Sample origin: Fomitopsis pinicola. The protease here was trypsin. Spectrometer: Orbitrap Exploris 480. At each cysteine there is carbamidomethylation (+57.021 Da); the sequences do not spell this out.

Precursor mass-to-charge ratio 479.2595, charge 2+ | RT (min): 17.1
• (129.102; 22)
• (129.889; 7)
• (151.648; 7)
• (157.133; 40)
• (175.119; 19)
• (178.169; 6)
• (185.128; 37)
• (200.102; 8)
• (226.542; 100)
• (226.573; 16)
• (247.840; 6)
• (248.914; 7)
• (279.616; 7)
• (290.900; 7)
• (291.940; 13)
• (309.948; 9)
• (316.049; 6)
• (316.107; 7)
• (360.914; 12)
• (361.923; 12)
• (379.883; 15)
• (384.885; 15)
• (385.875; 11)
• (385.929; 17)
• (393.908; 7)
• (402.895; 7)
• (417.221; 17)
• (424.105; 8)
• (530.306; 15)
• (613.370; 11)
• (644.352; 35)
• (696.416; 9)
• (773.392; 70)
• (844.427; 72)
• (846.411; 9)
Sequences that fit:
1. IAENLNQR (99%)
Protein: Transcription elongation factor SPT5 (FOMPIDRAFT_1035595, S8EE70)
Marked peaks: 157.133 -> a2, 175.119 -> y1, 185.128 -> b2, 417.221 -> y3, 530.306 -> y4, 644.352 -> y5, 773.392 -> y6, 844.427 -> y7